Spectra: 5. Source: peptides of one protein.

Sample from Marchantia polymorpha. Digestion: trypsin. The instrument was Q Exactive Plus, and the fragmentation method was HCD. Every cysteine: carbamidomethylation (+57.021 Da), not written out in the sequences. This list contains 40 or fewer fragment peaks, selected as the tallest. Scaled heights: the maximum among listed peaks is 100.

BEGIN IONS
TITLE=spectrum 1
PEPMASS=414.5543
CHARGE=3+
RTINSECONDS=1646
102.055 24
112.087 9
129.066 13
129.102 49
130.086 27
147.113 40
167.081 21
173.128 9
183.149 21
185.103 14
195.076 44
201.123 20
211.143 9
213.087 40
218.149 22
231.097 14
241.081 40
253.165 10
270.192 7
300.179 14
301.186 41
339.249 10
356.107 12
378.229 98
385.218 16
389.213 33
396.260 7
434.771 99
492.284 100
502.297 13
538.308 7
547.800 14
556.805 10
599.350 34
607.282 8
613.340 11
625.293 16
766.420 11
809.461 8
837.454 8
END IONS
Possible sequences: {"EEDIRPIGNAK": "99%"}
Ions assigned: {"102.06": "a(1)", "112.09": "imm R-NH3", "129.10": "y(1)-H2O", "130.09": "y(1)-NH3", "147.11": "y(1)", "183.15": "internal-PI-CO", "201.12": "y(2)-NH3", "211.14": "internal-PI", "218.15": "y(2)", "231.10": "a(2)", "241.08": "b(2)-H2O", "270.19": "internal-IR", "300.18": "y(6)++", "356.11": "b(3)-H2O", "378.23": "y(7)++", "385.22": "internal-DIR", "389.21": "y(4)", "434.77": "y(8)++", "492.28": "y(9)++", "502.30": "y(5)", "547.80": "y(10)-H2O++", "556.81": "y(10)++", "599.35": "y(6)", "625.29": "b(5)-H2O"}

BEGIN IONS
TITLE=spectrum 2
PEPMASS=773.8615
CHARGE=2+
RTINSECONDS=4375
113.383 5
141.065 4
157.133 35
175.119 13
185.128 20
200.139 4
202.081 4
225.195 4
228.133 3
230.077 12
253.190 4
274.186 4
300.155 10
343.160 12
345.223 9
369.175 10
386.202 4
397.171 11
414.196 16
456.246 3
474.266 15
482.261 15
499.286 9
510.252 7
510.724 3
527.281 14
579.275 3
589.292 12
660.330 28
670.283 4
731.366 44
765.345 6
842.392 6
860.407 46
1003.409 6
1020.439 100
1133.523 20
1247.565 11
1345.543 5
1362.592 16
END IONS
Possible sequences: {"ALDNLCEAADEAVR": "99%"}
Ions assigned: {"157.13": "a(2)", "175.12": "y(1)", "185.13": "b(2)", "200.14": "internal-NL-CO", "202.08": "internal-DN-CO", "228.13": "internal-NL", "230.08": "internal-DN", "274.19": "y(2)", "300.16": "b(3)", "343.16": "internal-LDN", "345.22": "y(3)", "386.20": "a(4)", "397.17": "b(4)-NH3", "414.20": "b(4)", "456.25": "internal-LDNL", "474.27": "y(4)", "499.29": "a(5)", "510.25": "b(5)-NH3", "510.72": "y(9)++", "527.28": "b(5)", "589.29": "y(5)", "660.33": "y(6)", "670.28": "b(6)-NH3", "731.37": "y(7)", "765.35": "prec-NH3++", "842.39": "y(8)-H2O", "860.41": "y(8)", "1003.41": "y(9)-NH3", "1020.44": "y(9)", "1133.52": "y(10)", "1247.57": "y(11)", "1362.59": "y(12)"}

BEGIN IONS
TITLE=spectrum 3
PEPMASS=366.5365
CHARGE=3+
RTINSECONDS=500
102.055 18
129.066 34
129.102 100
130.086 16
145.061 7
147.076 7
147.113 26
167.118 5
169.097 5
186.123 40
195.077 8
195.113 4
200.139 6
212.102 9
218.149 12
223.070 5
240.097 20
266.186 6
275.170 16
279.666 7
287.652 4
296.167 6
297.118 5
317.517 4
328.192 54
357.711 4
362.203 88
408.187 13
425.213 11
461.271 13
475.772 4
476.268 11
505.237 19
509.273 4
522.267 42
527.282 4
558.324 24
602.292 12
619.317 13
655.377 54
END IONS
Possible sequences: {"EQGKPPVSGAK": "99%"}
Ions assigned: {"102.06": "a(1)", "129.07": "internal-GA", "129.10": "y(1)-H2O", "130.09": "y(1)-NH3", "145.06": "internal-SG", "147.11": "y(1)", "167.12": "internal-PP-CO", "186.12": "internal-GK", "195.11": "internal-PP", "200.14": "y(2)-H2O", "218.15": "y(2)", "240.10": "b(2)-H2O", "275.17": "y(3)", "279.67": "y(6)++", "297.12": "b(3)-H2O", "328.19": "y(7)++", "362.20": "y(4)", "425.21": "b(4)-H2O", "461.27": "y(5)", "475.77": "y(10)-H2O++", "476.27": "y(10)-NH3++", "509.27": "internal-PPVSGA", "522.27": "b(5)-H2O", "558.32": "y(6)", "619.32": "b(6)-H2O", "655.38": "y(7)"}

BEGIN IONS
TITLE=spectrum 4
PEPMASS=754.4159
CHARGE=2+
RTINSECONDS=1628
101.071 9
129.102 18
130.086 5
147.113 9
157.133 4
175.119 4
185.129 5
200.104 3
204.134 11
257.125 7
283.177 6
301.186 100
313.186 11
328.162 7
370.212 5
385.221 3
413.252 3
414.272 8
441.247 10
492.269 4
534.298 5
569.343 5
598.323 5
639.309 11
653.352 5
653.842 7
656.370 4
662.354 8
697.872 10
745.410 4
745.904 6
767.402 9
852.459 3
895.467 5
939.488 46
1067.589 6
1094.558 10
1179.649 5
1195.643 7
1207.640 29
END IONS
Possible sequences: {"IAQGAKPGEGGQLPGK": "99%"}
Ions assigned: {"101.07": "imm Q", "129.10": "y(1)-H2O", "130.09": "y(1)-NH3", "147.11": "y(1)", "157.13": "a(2)", "185.13": "b(2)", "200.10": "internal-AQ", "204.13": "y(2)", "257.13": "internal-AQG", "283.18": "y(3)-H2O", "301.19": "y(3)", "313.19": "b(3)", "328.16": "internal-AQGA", "370.21": "b(4)", "385.22": "internal-QGAK", "413.25": "a(5)", "414.27": "y(4)", "441.25": "b(5)", "534.30": "y(11)++", "569.34": "b(6)", "598.32": "y(13)++", "653.35": "y(14)-H2O++", "653.84": "y(14)-NH3++", "656.37": "y(7)", "662.35": "y(14)++", "697.87": "y(15)++", "745.41": "prec-H2O++", "745.90": "prec-NH3++", "767.40": "y(8)-H2O", "852.46": "b(9)", "939.49": "y(10)", "1067.59": "y(11)", "1094.56": "b(12)", "1179.65": "a(13)", "1195.64": "y(13)", "1207.64": "b(13)"}

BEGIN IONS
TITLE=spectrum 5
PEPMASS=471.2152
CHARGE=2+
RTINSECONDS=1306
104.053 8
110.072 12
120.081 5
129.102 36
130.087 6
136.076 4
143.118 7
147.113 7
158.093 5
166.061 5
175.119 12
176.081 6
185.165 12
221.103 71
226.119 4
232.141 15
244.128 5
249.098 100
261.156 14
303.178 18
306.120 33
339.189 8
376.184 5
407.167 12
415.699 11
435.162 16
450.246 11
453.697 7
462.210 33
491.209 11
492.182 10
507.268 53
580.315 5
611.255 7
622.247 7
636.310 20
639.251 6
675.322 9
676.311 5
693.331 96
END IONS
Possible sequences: {"[-17.0265]-QHGEGFAGR": "99%"}
Ions assigned: {"110.07": "imm H", "120.08": "imm F", "158.09": "y(1)-NH3", "175.12": "y(1)", "221.10": "a(2)", "232.14": "y(2)", "249.10": "b(2)", "303.18": "y(3)", "306.12": "b(3)", "407.17": "a(4)", "415.70": "y(8)++", "435.16": "b(4)", "450.25": "y(4)", "462.21": "prec-H2O++", "492.18": "b(5)", "507.27": "y(5)", "611.26": "a(6)", "636.31": "y(6)", "639.25": "b(6)", "675.32": "y(7)-H2O", "676.31": "y(7)-NH3", "693.33": "y(7)"}

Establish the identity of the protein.
glutamate synthase (ferredoxin) (AXG93_3217s1470, A0A176VWF3).